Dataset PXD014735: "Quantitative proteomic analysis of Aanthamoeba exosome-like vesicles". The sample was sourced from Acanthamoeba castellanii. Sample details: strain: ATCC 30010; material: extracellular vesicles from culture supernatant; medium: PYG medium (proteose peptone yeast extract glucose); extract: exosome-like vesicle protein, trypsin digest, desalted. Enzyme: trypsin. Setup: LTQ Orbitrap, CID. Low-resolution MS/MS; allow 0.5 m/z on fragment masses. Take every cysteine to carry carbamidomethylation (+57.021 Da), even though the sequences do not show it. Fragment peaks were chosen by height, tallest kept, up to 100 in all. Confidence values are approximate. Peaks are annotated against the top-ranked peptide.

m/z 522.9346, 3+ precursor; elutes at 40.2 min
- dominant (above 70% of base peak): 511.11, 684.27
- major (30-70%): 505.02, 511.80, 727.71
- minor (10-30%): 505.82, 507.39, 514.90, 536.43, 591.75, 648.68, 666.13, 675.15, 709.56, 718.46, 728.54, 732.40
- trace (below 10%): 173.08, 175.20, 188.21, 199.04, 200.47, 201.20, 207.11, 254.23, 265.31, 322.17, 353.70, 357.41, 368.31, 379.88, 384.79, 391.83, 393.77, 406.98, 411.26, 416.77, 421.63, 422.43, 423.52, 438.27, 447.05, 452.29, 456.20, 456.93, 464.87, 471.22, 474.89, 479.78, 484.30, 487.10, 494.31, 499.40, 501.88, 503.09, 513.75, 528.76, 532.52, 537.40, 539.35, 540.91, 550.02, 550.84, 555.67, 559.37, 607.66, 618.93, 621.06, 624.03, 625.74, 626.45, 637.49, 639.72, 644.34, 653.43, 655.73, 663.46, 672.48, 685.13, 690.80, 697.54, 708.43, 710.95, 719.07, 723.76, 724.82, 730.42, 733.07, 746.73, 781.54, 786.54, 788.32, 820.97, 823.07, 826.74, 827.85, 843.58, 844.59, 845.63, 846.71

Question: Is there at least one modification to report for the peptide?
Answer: No, there is none to report.

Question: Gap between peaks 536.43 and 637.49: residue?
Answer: Taking the difference yields 101.06, in agreement with threonine (T), residue mass 101.05.

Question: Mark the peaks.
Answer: 175.20 is y1, 536.43 is y4, 637.49 is y5, 781.54 is y7, 591.75 is y10++, 648.68 is y11++, 684.27 is y12++, 727.71 is y13++, 201.20 is b2, 786.54 is b7, 393.77 is b7++, 843.58 is b8, 675.15 is y12-H2O++, 718.46 is y13-H2O++, 456.93 is b9-H2O++, 507.39 is b10-H2O++, 537.40 is y4 isotope

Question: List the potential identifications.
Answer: LSAIHYTGSTDVFR (confidence 99%)

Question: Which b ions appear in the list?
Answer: b2, b7 and b8.

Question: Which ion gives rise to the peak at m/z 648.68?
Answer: The peak at m/z 648.68 belongs to y11++, i.e. the last 11 residues (IHYTGSTDVFR), charge 2+.

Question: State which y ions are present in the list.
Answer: y1, y4, y5, y7, y10, y11, y12 and y13.